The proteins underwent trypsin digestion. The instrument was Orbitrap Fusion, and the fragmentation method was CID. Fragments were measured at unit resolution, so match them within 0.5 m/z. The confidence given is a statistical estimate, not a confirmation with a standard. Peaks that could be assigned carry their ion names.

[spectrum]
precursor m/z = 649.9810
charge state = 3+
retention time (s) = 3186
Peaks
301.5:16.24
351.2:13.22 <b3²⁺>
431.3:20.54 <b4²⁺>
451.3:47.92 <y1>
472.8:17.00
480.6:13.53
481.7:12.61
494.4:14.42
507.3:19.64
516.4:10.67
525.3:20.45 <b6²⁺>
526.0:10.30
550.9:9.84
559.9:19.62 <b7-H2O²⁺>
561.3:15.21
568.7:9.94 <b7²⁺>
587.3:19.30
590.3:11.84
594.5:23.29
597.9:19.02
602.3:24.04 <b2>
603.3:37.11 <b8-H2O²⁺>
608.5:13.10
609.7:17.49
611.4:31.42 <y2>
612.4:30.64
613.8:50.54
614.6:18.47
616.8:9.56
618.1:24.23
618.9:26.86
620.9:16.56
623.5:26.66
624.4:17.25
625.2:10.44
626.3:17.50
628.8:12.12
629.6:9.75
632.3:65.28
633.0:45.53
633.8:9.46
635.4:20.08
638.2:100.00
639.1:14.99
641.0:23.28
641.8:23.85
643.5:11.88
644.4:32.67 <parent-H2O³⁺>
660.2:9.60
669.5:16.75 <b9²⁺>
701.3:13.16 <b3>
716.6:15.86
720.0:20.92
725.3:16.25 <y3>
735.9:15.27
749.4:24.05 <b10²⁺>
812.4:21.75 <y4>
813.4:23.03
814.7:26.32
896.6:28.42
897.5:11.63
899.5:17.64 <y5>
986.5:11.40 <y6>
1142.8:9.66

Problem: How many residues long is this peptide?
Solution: Peptide length = 11 residues.

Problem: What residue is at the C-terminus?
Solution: That is lysine (K).

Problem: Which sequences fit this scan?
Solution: [TMTpro]-C[Carbamidomethyl]HVC[Carbamidomethyl]TSSSNC[Carbamidomethyl]K[TMTpro]
Confidence: 99%

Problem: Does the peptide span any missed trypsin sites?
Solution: Missed cleavages: none.